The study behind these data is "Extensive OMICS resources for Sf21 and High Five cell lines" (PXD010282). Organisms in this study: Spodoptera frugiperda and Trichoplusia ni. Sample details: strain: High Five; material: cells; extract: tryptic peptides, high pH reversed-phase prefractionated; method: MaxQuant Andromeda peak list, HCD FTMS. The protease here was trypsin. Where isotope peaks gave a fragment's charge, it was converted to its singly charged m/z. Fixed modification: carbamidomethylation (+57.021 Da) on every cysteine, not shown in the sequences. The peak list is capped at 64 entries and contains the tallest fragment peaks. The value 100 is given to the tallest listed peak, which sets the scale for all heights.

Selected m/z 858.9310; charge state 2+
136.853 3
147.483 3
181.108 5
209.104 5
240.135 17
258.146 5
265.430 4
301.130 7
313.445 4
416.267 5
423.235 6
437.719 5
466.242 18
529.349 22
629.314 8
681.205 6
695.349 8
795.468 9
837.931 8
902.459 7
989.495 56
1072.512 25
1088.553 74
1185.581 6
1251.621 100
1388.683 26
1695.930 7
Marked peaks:
int. AH-CO 181.108
int. AH 209.104
b2-H2O 240.135
b2 258.146
int. HY 301.130
y4 416.267
b4 466.242
y5 529.349
b5 629.314
y8 902.459
y9 989.495
y10 1088.553
y11 1251.621
y12 1388.683
Best candidate: [Carbamyl]-TLAHYVSEEDLAIGR
Estimated probability: 90%
Lower-ranked matches: none
Mods: carbamylation on the N-terminus
Elemental formula: C74H117N21O26
Mass error: -0.2 ppm
Measured neutral mass: 1715.847 Da
Order taken from the database: T1-L2, E8-D10, A12-R15